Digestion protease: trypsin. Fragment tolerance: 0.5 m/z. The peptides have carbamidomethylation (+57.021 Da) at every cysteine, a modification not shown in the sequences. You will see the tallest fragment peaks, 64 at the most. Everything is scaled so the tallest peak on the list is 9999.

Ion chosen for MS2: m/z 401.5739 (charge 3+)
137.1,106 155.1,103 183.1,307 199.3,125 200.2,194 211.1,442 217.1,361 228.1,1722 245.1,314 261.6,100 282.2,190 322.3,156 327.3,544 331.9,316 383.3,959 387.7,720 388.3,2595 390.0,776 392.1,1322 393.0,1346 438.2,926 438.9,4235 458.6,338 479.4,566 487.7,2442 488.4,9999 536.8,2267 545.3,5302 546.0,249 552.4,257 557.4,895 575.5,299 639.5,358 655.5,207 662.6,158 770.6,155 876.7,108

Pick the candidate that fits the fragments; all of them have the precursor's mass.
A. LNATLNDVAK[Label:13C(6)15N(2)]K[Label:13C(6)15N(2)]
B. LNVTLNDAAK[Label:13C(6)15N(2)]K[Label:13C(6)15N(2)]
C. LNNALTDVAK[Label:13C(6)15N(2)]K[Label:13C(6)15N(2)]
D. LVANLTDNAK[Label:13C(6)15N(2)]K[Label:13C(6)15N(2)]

The answer is B, LNVTLNDAAK[Label:13C(6)15N(2)]K[Label:13C(6)15N(2)].

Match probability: 0.99
Matched peaks: 211.1 (b2-NH3), 217.1 (y4++), 228.1 (b2), 327.3 (b3), 331.9 (y6++), 388.3 (y7++), 438.9 (y8++), 479.4 (y9-H2O++), 488.4 (y9++), 536.8 (y10-NH3++ or y10-H2O++), 545.3 (y10++), 655.5 (b6)